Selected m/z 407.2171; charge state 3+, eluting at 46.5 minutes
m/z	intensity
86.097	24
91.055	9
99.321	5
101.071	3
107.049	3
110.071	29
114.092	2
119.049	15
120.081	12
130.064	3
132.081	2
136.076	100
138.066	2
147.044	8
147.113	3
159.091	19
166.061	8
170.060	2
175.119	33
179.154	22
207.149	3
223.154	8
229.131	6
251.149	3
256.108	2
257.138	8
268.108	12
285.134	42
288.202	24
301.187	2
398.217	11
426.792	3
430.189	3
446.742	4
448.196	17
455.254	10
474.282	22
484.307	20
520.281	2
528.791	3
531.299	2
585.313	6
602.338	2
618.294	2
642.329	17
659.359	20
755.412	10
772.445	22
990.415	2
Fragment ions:
- y1, 175.119
- y2, 288.202
- y3, 474.282
- y4, 602.338
- y5, 659.359
- y6, 772.445
- y7++, 455.254
- y8++, 528.791
- b3, 448.196
- b5, 618.294
- y3-NH3++, 229.131
- y4-NH3, 585.313
- y5-NH3, 642.329
- y6-NH3, 755.412
- y7-NH3++, 446.742
- y8-NH3++, 520.281
- b3-H2O, 430.189
- HI-CO internal, 223.154
- HI internal, 251.149
- FH-CO internal, 257.138
- FH internal, 285.134
- FHI internal, 398.217
- imm L/I, 86.097
- imm Q, 101.071
- imm H, 110.071
- imm F, 120.081
- imm Y, 136.076
- imm W, 159.091
Proposed peptides:
1. YFHIGQWLR (99%)
Mods: none | Calculated mass: 1218.6298 Da | Intensity explained: 78% | Order not shown by the fragments: none

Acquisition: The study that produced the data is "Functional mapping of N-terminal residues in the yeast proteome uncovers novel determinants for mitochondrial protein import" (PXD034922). Taxonomy: Saccharomyces cerevisiae. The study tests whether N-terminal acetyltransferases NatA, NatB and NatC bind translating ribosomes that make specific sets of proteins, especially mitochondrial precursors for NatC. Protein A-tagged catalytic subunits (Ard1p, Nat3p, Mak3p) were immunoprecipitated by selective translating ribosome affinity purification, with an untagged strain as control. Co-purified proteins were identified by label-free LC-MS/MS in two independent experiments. Recorded for this sample: strain: BY4741; material: cells; genotype: ARD1-protein A tagged; treatment: bait Ard1p (NatA); extract: IgG affinity purification of translating ribosomes (sel-TRAP). Proteolysis: trypsin. The peptide ions were fragmented by HCD; the mass spectrometer was Q Exactive.